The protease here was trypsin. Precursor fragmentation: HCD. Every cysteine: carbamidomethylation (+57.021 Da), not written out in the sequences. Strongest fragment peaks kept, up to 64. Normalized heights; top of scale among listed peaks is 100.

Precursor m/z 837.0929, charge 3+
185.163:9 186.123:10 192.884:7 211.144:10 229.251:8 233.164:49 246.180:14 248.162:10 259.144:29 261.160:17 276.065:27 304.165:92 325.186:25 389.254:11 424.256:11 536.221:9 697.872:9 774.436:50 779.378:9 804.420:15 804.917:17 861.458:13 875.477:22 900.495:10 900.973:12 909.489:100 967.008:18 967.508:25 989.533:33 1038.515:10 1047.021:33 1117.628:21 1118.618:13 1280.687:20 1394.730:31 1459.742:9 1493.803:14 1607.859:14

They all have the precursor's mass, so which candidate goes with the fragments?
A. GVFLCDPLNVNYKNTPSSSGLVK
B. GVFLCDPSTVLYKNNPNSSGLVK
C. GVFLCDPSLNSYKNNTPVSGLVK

A, namely GVFLCDPLNVNYKNTPSSSGLVK.

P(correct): 0.99
Fragment ions: 211.14 -> internal PL, 233.16 -> internal FL-28, 246.18 -> y2, 261.16 -> internal FL, 276.07 -> internal CD, 304.17 -> b3, 325.19 -> internal PLN, 424.26 -> internal PLNV, 536.22 -> internal FLCD, 697.87 -> y13^2+, 774.44 -> y8, 804.42 -> y15^2+, 804.92 -> y15^2+ isotope, 875.48 -> y9, 900.50 -> y17-18^2+, 900.97 -> y17-17^2+, 909.49 -> y17^2+, 967.01 -> y18^2+, 967.51 -> y18^2+ isotope, 989.53 -> y10, 1038.52 -> b19-18^2+, 1047.02 -> y19^2+, 1117.63 -> y11, 1280.69 -> y12, 1394.73 -> y13, 1493.80 -> y14, 1607.86 -> y15